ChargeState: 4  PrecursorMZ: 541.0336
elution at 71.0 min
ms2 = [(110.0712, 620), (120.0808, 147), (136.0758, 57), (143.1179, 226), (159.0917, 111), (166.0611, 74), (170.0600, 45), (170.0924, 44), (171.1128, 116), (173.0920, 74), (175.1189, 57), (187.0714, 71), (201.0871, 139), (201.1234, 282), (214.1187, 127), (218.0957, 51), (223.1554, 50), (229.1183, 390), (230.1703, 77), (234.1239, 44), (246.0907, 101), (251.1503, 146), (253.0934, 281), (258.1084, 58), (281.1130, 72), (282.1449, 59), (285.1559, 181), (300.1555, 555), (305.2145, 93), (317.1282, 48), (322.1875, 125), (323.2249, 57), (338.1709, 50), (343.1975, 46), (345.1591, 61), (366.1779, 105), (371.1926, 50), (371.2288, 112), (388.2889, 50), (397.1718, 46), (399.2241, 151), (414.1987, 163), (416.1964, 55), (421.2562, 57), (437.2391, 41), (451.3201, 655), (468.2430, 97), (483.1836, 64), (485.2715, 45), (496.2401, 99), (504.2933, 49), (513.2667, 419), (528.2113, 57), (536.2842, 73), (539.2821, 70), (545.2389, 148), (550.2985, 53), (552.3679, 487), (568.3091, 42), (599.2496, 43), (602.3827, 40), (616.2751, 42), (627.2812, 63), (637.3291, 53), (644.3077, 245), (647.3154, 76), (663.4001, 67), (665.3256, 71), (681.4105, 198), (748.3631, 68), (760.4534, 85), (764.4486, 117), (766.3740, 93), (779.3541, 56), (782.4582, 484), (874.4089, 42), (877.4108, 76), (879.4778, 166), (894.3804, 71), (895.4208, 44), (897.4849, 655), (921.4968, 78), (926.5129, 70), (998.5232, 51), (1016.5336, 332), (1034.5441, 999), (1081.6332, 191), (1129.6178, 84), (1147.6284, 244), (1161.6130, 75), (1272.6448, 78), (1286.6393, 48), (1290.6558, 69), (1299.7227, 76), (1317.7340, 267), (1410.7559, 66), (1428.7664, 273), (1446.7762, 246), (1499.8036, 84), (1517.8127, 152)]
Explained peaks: 110.0712 [immonium H], 143.1179 [internal-AV-CO], 171.1128 [internal-AV], 173.0920 [internal-EA-CO], 187.0714 [internal-EG], 201.0871 [internal-EA], 201.1234 [a2+], 214.1187 [internal-VN], 218.0957 [internal-NM-CO], 223.1554 [internal-IH-CO], 229.1183 [b2+], 246.0907 [internal-NM], 251.1503 [internal-IH], 253.0934 [internal-HD], 258.1084 [internal-AEG], 282.1449 [b3-H2O+], 285.1559 [internal-AVN], 300.1555 [b3+], 305.2145 [whole tag], 317.1282 [internal-NMA], 345.1591 [internal-VNM], 366.1779 [internal-IHD], 371.1926 [internal-AEGI], 371.2288 [a4+], 399.2241 [b4+], 414.1987 [internal-EAVN], 416.1964 [internal-AVNM], 421.2562 [internal-GIIH], 451.3201 [y1+], 483.1836 [internal-HDTE], 485.2715 [a5+], 496.2401 [b5-NH3+], 513.2667 [b5+], 552.3679 [y2+], 627.2812 [b6-NH3+], 644.3077 [b6+], 663.4001 [y3-H2O+], 681.4105 [y3+], 764.4486 [y4-H2O+], 782.4582 [y4+], 879.4778 [y5-H2O+], 897.4849 [y5+], 1016.5336 [y6-H2O+], 1034.5441 [y6+], 1129.6178 [y7-H2O+], 1147.6284 [y7+], 1299.7227 [y9-H2O+], 1317.7340 [y9+], 1428.7664 [y10-H2O+], 1446.7762 [y10+], 1499.8036 [y11-H2O+], 1517.8127 [y11+]
Assignment: VEAVNMAEGIIHDTETK[TMTpro], probability 99%
PTMs: a TMTpro tag on K17
Theoretical neutral mass: 2160.1057 Da
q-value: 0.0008
Neutral mass: 2160.105 Da
Order not shown by the fragments: V1-E2, G9-I10

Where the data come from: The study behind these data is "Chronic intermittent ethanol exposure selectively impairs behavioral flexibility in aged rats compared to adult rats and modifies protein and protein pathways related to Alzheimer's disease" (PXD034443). Sample source (organism): Rattus norvegicus. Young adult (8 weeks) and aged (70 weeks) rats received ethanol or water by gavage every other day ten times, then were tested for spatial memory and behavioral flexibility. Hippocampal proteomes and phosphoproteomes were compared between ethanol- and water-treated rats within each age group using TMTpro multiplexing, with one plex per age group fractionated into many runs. Experimental condition: material: hippocampus; time: young adult (8 weeks old at start); tmt mix: ethanol gavage and water gavage rats; fraction: 10. For digestion, trypsin was used. The peptides were measured on Q Exactive HF.